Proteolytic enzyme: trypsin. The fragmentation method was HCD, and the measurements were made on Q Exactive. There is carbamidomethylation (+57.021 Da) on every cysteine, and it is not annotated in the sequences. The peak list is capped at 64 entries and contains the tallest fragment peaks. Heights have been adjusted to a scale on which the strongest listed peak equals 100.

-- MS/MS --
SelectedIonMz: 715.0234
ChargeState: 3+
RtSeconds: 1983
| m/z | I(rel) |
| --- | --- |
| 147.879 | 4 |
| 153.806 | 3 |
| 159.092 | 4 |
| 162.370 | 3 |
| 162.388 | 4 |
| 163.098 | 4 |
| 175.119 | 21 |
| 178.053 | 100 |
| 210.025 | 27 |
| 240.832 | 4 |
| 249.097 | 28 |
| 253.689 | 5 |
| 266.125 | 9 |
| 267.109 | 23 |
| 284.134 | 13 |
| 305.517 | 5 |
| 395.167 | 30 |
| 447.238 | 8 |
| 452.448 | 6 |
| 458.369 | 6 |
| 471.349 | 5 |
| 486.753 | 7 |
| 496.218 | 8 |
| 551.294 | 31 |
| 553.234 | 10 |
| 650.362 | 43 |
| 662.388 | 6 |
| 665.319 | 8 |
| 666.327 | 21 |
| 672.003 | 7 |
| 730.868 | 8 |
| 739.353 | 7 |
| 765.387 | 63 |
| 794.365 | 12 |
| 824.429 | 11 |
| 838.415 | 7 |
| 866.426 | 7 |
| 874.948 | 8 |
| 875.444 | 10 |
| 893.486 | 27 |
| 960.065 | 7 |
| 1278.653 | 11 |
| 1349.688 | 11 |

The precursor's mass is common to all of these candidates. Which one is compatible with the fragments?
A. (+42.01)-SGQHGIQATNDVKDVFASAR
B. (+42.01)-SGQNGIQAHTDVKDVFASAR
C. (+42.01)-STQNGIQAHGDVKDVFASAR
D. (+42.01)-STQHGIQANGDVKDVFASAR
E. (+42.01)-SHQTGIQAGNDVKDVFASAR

(+42.01)-SHQTGIQAGNDVKDVFASAR (E).

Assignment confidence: confident
Annotated peaks:
y1+	175.119
b2-H2O+	249.097
HQ internal	266.125
b2+	267.109
b3+	395.167
y8++	447.238
b4+	496.218
y5+	551.294
b5+	553.234
y6+	650.362
b6+	666.327
y14-NH3++	730.868
y7+	765.387
y16++	824.429
y17-NH3++	866.426
y17++	874.948
y17++ isotope	875.444
y8+	893.486
y12+	1278.653
y13+	1349.688